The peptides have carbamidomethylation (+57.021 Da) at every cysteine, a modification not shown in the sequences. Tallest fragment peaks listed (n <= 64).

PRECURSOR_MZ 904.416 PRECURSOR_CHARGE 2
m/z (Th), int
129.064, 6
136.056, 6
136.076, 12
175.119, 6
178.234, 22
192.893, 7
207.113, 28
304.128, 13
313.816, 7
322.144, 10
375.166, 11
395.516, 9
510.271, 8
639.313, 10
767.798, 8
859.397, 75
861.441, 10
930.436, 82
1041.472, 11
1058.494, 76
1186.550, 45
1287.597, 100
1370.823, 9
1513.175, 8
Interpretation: AYSAQTQQAGYEYTAR
Confidence in the match: 0.99
Modified residues: none
Explained intensity: 84%
Bonds covered: 9 of 15
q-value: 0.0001
Source protein: Serine/arginine repetitive matrix protein 2 (LOC113498073, A0A7E5VZM6)
Protein's organism: Trichoplusia ni
Neutral mass: 1806.817 Da
Residues whose order the peaks leave open: A1-S3, A4-Q5, G10-Y11, Y13-A15
Explained peaks:
- Y immonium, 136.076
- y1, 175.119
- a2, 207.113
- b3-H2O, 304.128
- b3, 322.144
- b4-H2O, 375.166
- y4, 510.271
- y5, 639.313
- y7, 859.397
- y8, 930.436
- y9-NH3, 1041.472
- y9, 1058.494
- y10, 1186.550
- y11, 1287.597

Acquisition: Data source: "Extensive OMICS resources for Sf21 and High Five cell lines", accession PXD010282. Organisms in this study: Spodoptera frugiperda and Trichoplusia ni. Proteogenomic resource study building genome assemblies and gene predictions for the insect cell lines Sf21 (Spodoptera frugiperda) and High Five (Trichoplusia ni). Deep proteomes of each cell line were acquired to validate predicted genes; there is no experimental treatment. Recorded for this sample: strain: High Five; material: cells; extract: tryptic peptides, high pH reversed-phase prefractionated; method: MaxQuant Andromeda peak list, HCD FTMS. Proteolysis: trypsin. Where isotope peaks gave a fragment's charge, it was converted to its singly charged m/z.